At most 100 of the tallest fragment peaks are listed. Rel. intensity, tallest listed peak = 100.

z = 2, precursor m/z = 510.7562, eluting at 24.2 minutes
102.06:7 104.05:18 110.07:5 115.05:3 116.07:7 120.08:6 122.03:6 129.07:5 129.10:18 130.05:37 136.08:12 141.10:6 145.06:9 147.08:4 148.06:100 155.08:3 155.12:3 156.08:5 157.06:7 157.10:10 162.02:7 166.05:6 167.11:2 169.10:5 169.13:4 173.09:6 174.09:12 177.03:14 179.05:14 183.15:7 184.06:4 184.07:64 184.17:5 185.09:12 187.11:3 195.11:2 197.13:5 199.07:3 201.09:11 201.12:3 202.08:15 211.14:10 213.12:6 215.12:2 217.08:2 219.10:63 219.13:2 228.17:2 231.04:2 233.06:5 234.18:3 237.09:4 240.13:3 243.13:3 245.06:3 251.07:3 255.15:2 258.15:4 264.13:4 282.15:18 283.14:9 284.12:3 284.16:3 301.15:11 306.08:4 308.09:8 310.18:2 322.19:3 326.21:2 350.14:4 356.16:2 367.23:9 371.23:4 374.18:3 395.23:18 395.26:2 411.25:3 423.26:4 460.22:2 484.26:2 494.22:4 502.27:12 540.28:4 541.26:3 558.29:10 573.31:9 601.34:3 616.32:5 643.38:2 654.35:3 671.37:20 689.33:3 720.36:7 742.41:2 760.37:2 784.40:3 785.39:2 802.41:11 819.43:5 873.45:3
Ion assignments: 148.06 -> y1+ +E; 219.10 -> y2+ +A; 350.14 -> y3+ +M; 720.36 -> y6+ +KEI; 819.43 -> y7+ +V; 202.08 -> b2+ +NS; 301.15 -> b3+ +V; 558.29 -> b5+ +KE; 671.37 -> b6+ +I; 802.41 -> b7+ +M; 873.45 -> b8+ +A; 130.05 -> y1-H2O+; 201.09 -> y2-H2O+; 184.07 -> b2-H2O+; 283.14 -> b3-H2O+; 284.12 -> b3-NH3+; 540.28 -> b5-H2O+; 541.26 -> b5-NH3+; 654.35 -> b6-NH3+; 784.40 -> b7-H2O+; 785.39 -> b7-NH3+; 174.09 -> a2+; 643.38 -> a6+; 169.10 -> SV-H2O internal; 187.11 -> SV internal; 228.17 -> VK internal; 240.13 -> KE-H2O internal; 243.13 -> EI internal; 258.15 -> KE internal; 356.16 -> EIM-H2O internal; 371.23 -> KEI internal; 374.18 -> EIM internal; 502.27 -> KEIM internal; 102.06 -> Imm-E; 104.05 -> Imm-M
Peptide: NSVKEIMAE 0.99
PTMs: none; Formula: C42H73N11O16S; Theoretical neutral mass: 1019.4957 Da; Mass error: +2.1 ppm; Share of listed intensity explained: 57%; Source protein: Cathepsin B (Ctsb, P10605); Protein positions: 234-242; Observed mass: 1019.498 Da; Residues whose order the peaks leave open: N1-S2, K4-E5

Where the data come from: Material from Mus musculus was analysed. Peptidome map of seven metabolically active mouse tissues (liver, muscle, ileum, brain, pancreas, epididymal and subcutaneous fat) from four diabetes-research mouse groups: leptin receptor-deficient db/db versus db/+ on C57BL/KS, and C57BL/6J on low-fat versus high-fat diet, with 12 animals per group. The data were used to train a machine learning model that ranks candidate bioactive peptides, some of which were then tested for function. Undigested sample; no protease applied. Fragmentation | HCD.